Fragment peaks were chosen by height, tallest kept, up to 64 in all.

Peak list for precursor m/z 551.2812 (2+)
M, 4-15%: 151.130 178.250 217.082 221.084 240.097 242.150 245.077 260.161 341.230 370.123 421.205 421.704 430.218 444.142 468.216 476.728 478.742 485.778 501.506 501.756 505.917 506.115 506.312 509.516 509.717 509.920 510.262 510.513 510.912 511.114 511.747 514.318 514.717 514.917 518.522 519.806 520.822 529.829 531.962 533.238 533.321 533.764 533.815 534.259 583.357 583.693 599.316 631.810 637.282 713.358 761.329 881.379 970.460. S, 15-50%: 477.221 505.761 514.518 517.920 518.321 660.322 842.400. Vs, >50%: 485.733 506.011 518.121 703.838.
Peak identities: 485.733 b8++, 477.221 b8-NH3++, 842.400 b7, 476.728 b8-H2O++, 713.358 b6, 599.316 b5, 341.230 b3, 970.460 b8, 421.704 b7++, 242.150 y2-H2O, 260.161 y2, 761.329 y6
Call: ALREENEQL (prob. 99%)
Calculated mass: 1100.5462 Da
Precursor error: +1.5 ppm
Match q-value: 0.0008
Taxon: Homo sapiens
Neutral mass: 1100.548 Da
Residues the ladder does not order: A1-R3

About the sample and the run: Sample source (organism): Homo sapiens. Recorded for this sample: material: CD34-enriched hematopoietic progenitor cells from mobilized blood; clinical group: benign (no hematological malignancy); extract: HLA class I peptides (W6/32 immunoaffinity); method: nano-LC-MS/MS, Orbitrap Fusion Lumos, CID, positive. The spectra come from peptides that were not subjected to protease digestion. Fragment ions were generated by CID.